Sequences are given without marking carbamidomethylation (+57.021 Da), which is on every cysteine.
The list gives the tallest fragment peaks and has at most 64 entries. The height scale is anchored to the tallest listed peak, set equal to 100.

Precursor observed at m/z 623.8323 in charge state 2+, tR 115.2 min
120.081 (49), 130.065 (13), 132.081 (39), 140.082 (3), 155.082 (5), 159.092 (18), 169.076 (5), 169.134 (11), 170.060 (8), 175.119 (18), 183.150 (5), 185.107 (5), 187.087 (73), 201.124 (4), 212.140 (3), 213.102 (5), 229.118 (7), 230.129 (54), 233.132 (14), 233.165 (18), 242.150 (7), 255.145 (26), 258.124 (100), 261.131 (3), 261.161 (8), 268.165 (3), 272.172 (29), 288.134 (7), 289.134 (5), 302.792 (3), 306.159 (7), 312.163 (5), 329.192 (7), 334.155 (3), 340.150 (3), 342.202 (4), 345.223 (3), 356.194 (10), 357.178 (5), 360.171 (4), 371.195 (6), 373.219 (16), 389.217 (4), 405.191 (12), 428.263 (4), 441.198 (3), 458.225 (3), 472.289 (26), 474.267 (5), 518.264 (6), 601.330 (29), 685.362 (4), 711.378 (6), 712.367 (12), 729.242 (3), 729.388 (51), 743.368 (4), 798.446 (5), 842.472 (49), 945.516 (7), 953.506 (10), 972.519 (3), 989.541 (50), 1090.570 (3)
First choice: AWFLQEVTPR
Confidence in the match: secure
Theoretical neutral mass: 1245.6506 Da
Precursor error: -0.4 ppm
Share of listed intensity explained: 69%
Bonds covered: 8 of 9
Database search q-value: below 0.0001
Protein: tRNA/rRNA methyltransferase (PMI0401, B4EUY2)
Position in protein: 151-160
Annotated peaks: immonium F (120.081), immonium W (159.092), y(1) (175.119), int(VT) (201.124), int(EV) (229.118), a(2) (230.129), int(FL-CO) (233.165), int(LQ) (242.150), y(2)-NH3 (255.145), b(2) (258.124), int(FL) (261.161), y(2) (272.172), int(WF-CO) (306.159), int(WF) (334.155), y(3)-NH3 (356.194), int(QEV) (357.178), int(LQE) (371.195), y(3) (373.219), int(FLQ) (389.217), b(3) (405.191), int(QEVT) (458.225), y(4) (472.289), int(FLQE) (518.264), y(5) (601.330), y(6)-H2O (711.378), y(6)-NH3 (712.367), y(6) (729.388), y(7) (842.472), y(8)-NH3 (972.519), y(8) (989.541)

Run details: Species in the dataset: Candida albicans and Proteus mirabilis HI4320. Sample details: strain: HI4320; medium: KBM cell culture medium; treatment: none (unconditioned medium); time: 5 h. The protease used was trypsin. Instrument | Q Exactive HF.